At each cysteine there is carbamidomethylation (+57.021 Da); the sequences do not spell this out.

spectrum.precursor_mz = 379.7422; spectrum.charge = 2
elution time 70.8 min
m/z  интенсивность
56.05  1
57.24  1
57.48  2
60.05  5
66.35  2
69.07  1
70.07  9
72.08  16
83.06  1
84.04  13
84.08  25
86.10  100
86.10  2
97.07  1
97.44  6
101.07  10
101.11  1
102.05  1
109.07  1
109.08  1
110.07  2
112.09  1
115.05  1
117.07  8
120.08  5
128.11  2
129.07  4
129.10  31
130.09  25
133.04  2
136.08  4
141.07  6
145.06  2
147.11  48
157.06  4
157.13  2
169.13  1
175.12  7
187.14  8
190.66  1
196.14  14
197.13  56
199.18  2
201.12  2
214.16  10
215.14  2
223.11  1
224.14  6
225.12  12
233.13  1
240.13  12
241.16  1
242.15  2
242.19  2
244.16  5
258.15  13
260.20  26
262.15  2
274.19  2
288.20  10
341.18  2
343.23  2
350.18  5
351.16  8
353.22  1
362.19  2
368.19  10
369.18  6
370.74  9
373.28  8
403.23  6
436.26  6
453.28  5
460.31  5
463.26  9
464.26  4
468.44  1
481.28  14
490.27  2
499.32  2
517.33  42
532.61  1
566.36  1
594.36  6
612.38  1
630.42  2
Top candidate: QLGSILK
Assignment confidence: 99%
Modifications: none
Chemical formula: C34H63N9O10
Precursor error: +0.1 ppm
Share of listed intensity explained: 65%
Residues the ladder does not order: none
Annotated peaks: 60.05 = imm(S), 84.04 = imm(Q-NH3), 84.08 = imm(K-NH3), 86.10 = imm(L/I), 101.07 = a1, 101.11 = imm(K), 117.07 = GS-CO internal, 129.10 = y1-H2O, 130.09 = y1-NH3, 145.06 = GS internal, 147.11 = y1, 201.12 = SI internal, 214.16 = a2, 224.14 = b2-H2O, 225.12 = b2-NH3, 240.13 = LGS-H2O internal, 242.15 = b2, 242.19 = y2-H2O, 258.15 = LGS internal, 260.20 = y2, 368.19 = b4-H2O, 369.18 = b4-NH3, 370.74 = p-H2O 2+, 373.28 = y3, 460.31 = y4, 481.28 = b5-H2O, 499.32 = y5-H2O, 517.33 = y5, 594.36 = b6-H2O, 612.38 = b6, 630.42 = y6

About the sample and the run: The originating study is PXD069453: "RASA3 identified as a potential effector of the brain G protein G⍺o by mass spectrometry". Taxon: Mus musculus. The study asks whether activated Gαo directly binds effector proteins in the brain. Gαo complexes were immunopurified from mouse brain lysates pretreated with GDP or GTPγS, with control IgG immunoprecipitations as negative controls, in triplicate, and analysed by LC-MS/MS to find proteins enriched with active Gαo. Sample details: material: whole brain lysate immunoprecipitate; treatment: anti-Gαo IP, GDP; dose: 100 µM nucleotide; extract: gel plug in-gel tryptic digest. Digestion: trypsin. Acquired on Q Exactive Plus with HCD.